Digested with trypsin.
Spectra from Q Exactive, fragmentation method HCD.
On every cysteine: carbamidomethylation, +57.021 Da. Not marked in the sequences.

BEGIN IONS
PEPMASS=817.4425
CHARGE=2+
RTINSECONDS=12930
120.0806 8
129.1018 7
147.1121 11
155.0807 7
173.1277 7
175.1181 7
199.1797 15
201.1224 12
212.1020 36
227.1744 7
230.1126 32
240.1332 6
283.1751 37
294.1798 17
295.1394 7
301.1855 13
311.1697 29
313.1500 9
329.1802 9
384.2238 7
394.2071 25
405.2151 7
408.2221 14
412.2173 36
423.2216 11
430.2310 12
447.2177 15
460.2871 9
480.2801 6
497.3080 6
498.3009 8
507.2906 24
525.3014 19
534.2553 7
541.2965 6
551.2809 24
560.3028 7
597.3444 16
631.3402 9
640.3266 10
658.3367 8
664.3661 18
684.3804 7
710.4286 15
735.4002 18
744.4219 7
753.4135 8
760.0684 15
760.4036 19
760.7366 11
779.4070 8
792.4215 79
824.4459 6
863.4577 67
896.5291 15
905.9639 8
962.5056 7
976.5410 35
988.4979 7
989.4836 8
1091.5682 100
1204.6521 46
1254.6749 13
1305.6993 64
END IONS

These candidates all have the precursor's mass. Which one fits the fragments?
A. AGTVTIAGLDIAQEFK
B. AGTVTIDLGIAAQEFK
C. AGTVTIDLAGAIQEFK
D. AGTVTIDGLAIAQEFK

Answer: C, AGTVTIDLAGAIQEFK.

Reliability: secure
Peak annotations: Imm-F at 120.0806, y1-H2O at 129.1018, y1 at 147.1121, internal-TV-CO at 173.1277, internal-TV at 201.1224, b3-H2O at 212.1020, b3 at 230.1126, y2 at 294.1798, a4 at 301.1855, b4-H2O at 311.1697, b4 at 329.1802, y3-H2O at 405.2151, b5-H2O at 412.2173, y3 at 423.2216, b5 at 430.2310, b6-H2O at 525.3014, y4-NH3 at 534.2553, y4 at 551.2809, b7-H2O at 640.3266, b7 at 658.3367, y5 at 664.3661, y6 at 735.4002, y14++ at 753.4135, y7 at 792.4215, b9-H2O at 824.4459, y8 at 863.4577, y9 at 976.5410, y10 at 1091.5682, y11 at 1204.6521, y12 at 1305.6993